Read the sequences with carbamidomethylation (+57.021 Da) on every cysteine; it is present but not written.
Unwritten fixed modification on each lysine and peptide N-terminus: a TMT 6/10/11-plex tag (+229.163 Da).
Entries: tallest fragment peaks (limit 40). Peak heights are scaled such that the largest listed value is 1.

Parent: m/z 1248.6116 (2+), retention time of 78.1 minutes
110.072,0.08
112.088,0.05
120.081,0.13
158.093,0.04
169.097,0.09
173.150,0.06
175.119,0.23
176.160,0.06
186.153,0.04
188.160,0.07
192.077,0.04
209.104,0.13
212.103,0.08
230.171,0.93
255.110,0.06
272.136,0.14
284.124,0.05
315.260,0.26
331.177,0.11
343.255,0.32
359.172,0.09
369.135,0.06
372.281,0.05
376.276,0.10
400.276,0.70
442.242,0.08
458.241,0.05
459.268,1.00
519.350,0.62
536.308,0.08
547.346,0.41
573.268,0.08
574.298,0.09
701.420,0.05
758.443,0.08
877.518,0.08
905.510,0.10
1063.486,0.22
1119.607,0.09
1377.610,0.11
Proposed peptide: LGFPGGFVDAQDSCLEDGLNR, confident, 99%
Elemental formula: C105[13C]4H167N28[15N]O36S
Precursor mass error: +5.3 ppm
Share of listed intensity explained: 86%
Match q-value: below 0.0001
Source protein: U8 snoRNA-decapping enzyme (Nudt16, Q6P3D0)
Residues: 55-75
Protein's organism: Mus musculus
Neutral mass: 2495.209 Da
Residues the ladder does not order: P4-G5, V8-D9, A10-D12, S13-E16, G18-N20
Interpreted peaks:
112.088  imm(R-NH3)
120.081  imm(F)
158.093  y1-NH3
175.119  y1
212.103  int. PGG
230.171  intact tag
272.136  y2-NH3
315.260  a1
343.255  b1
359.172  int. GFPG
372.281  a2
400.276  b2
442.242  y4-NH3
458.241  int. PGGFV
459.268  y4
519.350  a3
547.346  b3
573.268  int. PGGFVD
574.298  y5
701.420  b5
758.443  b6
877.518  a7
905.510  b7
1063.486  y9
1119.607  b9
1377.610  y12

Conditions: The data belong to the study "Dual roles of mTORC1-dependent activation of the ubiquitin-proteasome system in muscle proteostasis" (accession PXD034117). Organism(s): Mus musculus. Experimental condition: material: skeletal muscle. The proteins underwent trypsin digestion. Analysis was carried out on Q Exactive HF.